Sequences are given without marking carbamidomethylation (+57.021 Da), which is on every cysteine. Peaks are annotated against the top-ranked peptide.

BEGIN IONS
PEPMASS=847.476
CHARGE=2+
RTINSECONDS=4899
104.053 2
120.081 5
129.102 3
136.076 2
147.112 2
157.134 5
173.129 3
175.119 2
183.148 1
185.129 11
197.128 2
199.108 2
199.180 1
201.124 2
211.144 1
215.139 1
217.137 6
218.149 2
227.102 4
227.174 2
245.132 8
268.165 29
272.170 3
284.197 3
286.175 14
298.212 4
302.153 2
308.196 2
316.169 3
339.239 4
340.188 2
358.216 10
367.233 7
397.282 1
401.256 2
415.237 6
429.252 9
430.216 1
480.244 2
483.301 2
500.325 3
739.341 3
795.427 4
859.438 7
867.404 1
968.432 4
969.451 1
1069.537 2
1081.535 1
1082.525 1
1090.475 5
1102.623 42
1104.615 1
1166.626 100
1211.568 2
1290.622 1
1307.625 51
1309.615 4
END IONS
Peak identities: y1 (175.12), y2 (272.17), y7 (859.44), y7++ (430.22), y10 (1166.63), b2 (245.13), b3 (358.22), b4 (429.25), y10-CH4SO (1102.62), a2 (217.14), a4 (401.26), int(AVP) (268.17), int(LAV) (284.20), int(LLA) (298.21), int(PPI) (308.20), int(LLAV) (397.28), imm M (104.05)
Match: MLLAVPPIPITEM[+15.9949]PR (0.95)
Modified residues: oxidation on M13
Theoretical neutral mass: 1692.9307 Da
Intensity explained: 57%
Bond coverage: 7 of 14
Protein match: GH11706p (Dmel\CG14355, Q9VFM5)
Order not shown by the fragments: M1-L2, P6-I8, P9-M13
Likely interfering peptide: ALTVPELTQQMFDAK, 2+, precursor 846.44. Ions: y1 (147.11), b2 (185.13), y2 (218.15), b3 (286.18), y4 (480.24), y6 (739.34), y7 (867.40), y9 (1081.54), y11 (1307.63)

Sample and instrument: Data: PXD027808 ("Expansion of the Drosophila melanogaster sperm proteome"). Organism(s): Drosophila melanogaster. Conditions of this sample: strain: w1118; material: sperm from seminal vesicles; time: 7 days old; medium: cornmeal medium. Proteolysis was carried out with trypsin. Analysis was carried out on Q Exactive.